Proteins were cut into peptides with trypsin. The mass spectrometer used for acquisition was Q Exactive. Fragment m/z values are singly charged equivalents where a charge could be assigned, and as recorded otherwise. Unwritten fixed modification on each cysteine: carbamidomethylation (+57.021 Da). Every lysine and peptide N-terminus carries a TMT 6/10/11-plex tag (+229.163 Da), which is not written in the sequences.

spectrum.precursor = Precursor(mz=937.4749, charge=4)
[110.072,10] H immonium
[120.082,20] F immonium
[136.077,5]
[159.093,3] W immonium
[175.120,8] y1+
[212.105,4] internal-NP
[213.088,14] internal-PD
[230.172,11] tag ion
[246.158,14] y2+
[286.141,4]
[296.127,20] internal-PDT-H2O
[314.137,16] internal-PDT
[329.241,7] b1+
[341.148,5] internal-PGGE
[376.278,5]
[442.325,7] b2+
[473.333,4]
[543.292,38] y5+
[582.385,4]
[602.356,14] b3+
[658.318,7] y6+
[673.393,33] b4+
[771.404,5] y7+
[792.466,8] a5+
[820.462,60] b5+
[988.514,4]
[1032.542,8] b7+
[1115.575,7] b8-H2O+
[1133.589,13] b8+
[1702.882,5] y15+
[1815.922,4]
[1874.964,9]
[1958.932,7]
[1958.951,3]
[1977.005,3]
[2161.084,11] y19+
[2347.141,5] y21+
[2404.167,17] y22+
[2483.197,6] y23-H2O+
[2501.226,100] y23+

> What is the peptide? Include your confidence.
VLCAFPDTLPGGEWTGNPVREELAHLDAPEAR
Assignment confidence: 0.99
Not ruled out: none in contention

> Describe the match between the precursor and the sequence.
Compared with the calculated m/z (937.4754), the error amounts to -0.5 ppm.

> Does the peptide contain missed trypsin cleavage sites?
Missed cleavages: 1; C-terminal to R20.

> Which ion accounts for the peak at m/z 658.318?
Peak m/z 658.318 -> y6+: the last 6 residues (DAPEAR), charge 1+.